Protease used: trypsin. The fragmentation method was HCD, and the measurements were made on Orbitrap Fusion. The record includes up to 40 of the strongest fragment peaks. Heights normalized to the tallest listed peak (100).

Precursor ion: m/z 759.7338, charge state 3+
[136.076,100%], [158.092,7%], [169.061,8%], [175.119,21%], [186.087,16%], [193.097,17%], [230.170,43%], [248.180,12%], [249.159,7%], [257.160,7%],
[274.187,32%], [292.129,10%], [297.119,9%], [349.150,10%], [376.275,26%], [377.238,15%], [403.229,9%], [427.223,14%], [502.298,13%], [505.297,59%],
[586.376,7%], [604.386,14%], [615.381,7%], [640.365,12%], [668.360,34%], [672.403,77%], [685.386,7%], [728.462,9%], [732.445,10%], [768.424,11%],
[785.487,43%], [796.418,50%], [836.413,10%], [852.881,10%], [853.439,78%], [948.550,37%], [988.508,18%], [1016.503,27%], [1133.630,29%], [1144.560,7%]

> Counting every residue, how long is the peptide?
It has 17 residues.

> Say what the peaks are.
m/z 136.08: immonium Y
m/z 158.09: y1-NH3
m/z 175.12: y1
m/z 186.09: QG internal
m/z 230.17: whole tag
m/z 257.16: y2-NH3
m/z 274.19: y2
m/z 292.13: QY internal
m/z 349.15: YQG internal
m/z 377.24: b1
m/z 403.23: y3
m/z 502.30: y4
m/z 505.30: b2
m/z 615.38: y5
m/z 640.37: a3
m/z 668.36: b3
m/z 672.40: y6
m/z 768.42: a4
m/z 785.49: y7
m/z 796.42: b4
m/z 836.41: b5-NH3
m/z 853.44: b5
m/z 948.55: y8
m/z 988.51: a6
m/z 1016.50: b6
m/z 1133.63: y10
m/z 1144.56: b7

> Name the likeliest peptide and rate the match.
(+229.16)-FQYQGYQGQYIGLVEVR [99%]

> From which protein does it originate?
RH19136p (CG9645, Q8SY93), residues 32 to 48.

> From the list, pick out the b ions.
b1, b2, b3, b4, b5, b6 and b7.